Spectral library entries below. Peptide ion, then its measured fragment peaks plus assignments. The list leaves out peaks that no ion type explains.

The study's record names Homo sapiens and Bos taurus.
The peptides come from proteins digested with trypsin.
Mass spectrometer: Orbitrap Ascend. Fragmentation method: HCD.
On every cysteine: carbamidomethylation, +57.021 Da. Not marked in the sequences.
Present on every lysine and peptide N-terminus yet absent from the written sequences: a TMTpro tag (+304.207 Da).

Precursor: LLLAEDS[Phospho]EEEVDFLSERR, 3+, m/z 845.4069
<120.080, 36> Imm-F;
<175.117, 80> y1;
<305.212, 26> tag ion;
<331.217, 47> y2;
<390.299, 19> a1;
<395.217, 10> y6-18^2+;
<404.223, 181> y6^2+;
<418.294, 82> b1;
<461.735, 13> y7^2+;
<511.269, 33> y8^2+;
<530.260, 20> y4-17;
<531.377, 70> b2;
<547.290, 14> y4;
<575.789, 17> y9^2+;
<576.293, 22> y9^2+ 13C;
<640.308, 14> y10^2+;
<640.810, 15> y10^2+ 13C;
<643.346, 10> y5-17;
<644.460, 58> b3;
<704.832, 13> y11^2+;
<705.331, 16> y11^2+ 13C;
<715.497, 49> b4;
<739.341, 33> y12-98^2+;
<739.842, 45> y12-98^2+ 13C;
<790.413, 20> y6-17;
<796.853, 28> y13-98^2+;
<812.750, 411> parent-98^3+;
<813.083, 999> parent-98^3+ 13C;
<896.894, 11> y15-98^2+;
<905.435, 29> y7-17;
<953.434, 11> y16-98^2+;
<953.934, 24> y16-98^2+ 13C;
<959.564, 31> b6;
<1009.981, 12> y17-98^2+;
<1028.584, 14> b7-98;
<1150.571, 30> y9;
<1157.630, 13> b8-98;
<1286.663, 11> b9-98;
<1629.803, 31> b12-98
Est. probability: 0.99

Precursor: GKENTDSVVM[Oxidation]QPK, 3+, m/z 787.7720
<451.314, 287> y1;
<548.367, 749> y2;
<627.350, 265> b6^2+;
<670.864, 204> b7^2+;
<720.402, 280> b8^2+;
<766.441, 999> parent-64^3+;
<769.925, 363> b9^2+;
<781.763, 150> parent-18^3+;
<843.447, 181> b10^2+;
<907.482, 256> b11^2+
Est. probability: 0.99